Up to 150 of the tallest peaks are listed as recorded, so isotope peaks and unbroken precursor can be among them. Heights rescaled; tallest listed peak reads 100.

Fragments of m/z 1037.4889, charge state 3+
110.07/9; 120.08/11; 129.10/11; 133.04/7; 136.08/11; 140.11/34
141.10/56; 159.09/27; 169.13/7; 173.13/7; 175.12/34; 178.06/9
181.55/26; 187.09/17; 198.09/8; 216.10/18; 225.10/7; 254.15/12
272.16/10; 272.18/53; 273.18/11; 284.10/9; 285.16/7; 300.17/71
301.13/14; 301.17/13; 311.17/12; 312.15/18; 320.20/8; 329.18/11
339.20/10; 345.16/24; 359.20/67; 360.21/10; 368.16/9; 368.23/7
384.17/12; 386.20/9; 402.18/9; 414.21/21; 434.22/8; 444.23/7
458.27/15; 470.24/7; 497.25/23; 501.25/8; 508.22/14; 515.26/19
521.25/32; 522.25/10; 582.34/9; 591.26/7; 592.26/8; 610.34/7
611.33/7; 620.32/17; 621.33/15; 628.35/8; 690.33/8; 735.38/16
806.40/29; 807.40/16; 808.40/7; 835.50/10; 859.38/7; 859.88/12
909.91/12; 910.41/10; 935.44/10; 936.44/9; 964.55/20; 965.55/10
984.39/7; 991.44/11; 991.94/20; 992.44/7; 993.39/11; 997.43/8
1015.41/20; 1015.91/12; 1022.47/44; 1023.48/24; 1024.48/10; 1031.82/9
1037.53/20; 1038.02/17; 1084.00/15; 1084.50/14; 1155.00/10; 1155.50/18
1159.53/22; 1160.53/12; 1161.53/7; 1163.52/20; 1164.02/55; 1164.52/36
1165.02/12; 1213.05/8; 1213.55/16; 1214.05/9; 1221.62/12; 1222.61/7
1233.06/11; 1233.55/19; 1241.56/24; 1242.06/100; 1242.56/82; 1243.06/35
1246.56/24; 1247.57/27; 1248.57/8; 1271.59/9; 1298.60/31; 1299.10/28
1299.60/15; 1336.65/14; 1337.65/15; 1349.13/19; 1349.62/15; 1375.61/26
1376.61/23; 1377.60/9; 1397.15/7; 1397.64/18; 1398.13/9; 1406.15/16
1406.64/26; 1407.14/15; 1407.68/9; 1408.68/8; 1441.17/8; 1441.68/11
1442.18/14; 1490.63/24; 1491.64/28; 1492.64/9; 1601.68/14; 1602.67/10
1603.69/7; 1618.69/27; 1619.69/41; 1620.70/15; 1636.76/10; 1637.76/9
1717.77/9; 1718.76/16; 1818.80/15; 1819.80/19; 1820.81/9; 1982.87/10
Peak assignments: y20++ (1242.06); y20++ iso1 (1242.56); b2+ (300.17); y18++ (1164.02); a2+ (272.18); y8+ (1022.47); y13+ iso1 (1619.69); y18++ iso1 (1164.52); y20++ iso2 (1243.06); y1+ (175.12); y4+ (521.25); y21++ (1298.60); y6+ (806.40); y21++ iso1 (1299.10); y12+ iso1 (1491.64); y10+ iso1 (1247.57); immonium W (159.09); y13+ (1618.69); y11+ (1375.61); y12+ (1490.63); y8+ iso1 (1023.48); y10+ (1246.56); b4-H2O+ (497.25); y11+ iso1 (1376.61); y9+ (1159.53); b3+ (414.21); y16++ iso1 (991.94); y20-NH3++ (1233.55); b4+ (515.26); y15+ iso1 (1819.80); y22++ (1349.13); y23-NH3++ (1397.64); y18-NH3++ (1155.50); internal NT (216.10); y5+ (620.32); y23++ (1406.15); y6+ iso1 (807.40); y19++ (1213.55); y14+ iso1 (1718.76); y13+ iso2 (1620.70); y22++ iso1 (1349.62); y17++ (1084.00); y15+ (1818.80); y21++ iso2 (1299.60); y17++ iso1 (1084.50); y13-NH3+ (1601.68); internal WN (301.13); b2+ iso1 (301.17); y15++ (909.91); internal NTL-H2O (311.17); y14++ iso1 (859.88); internal TLG-H2O (254.15); y18++ iso2 (1165.02); y9+ iso1 (1160.53); internal WNT-H2O (384.17); y16++ (991.44); internal NTL (329.18); immonium Y (136.08); a2+ iso1 (273.18); y20-H2O++ (1233.06); y7+ (935.44); y15++ iso1 (910.41); y13-NH3+ iso1 (1602.67); y4+ iso1 (522.25); internal TLG (272.16); y8+ iso2 (1024.48); y18-H2O++ (1155.00); internal WNT (402.18); y15+ iso2 (1820.81); y12+ iso2 (1492.64); precursor-NH3+++ (1031.82); y7+ iso1 (936.44); immonium H (110.07); y11+ iso2 (1377.60); y14+ (1717.77); y19++ iso1 (1214.05); internal NTLG (386.20); b5+ (628.35); y3+ (434.22); internal NT-H2O (198.09); y10+ iso2 (1248.57); internal SH (225.10); y16++ iso2 (992.44); immonium C(cam) (133.04); y6+ iso2 (808.40); y9+ iso2 (1161.53); y13-NH3+ iso2 (1603.69); y14++ (859.38); b5-H2O+ (610.34); y23-H2O++ (1397.15)
Putative peptide: LWNTLGVC[Carbamidomethyl]K[Carbamidomethyl]YTVQDESHSEWVSC[Carbamidomethyl]VR 90%
Chemical formula: C135H204N38O43S2 | Error: +2.0 ppm | Matched intensity: 67% | Backbone bonds with an ion: 22 of 24 | Residues the ladder does not order: L1-W2, C23-V24

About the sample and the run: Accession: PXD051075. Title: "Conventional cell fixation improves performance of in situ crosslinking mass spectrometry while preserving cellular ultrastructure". Species in the dataset: Escherichia coli and Homo sapiens. Digestion enzyme: trypsin. How were the spectra acquired? On Orbitrap Eclipse, using HCD.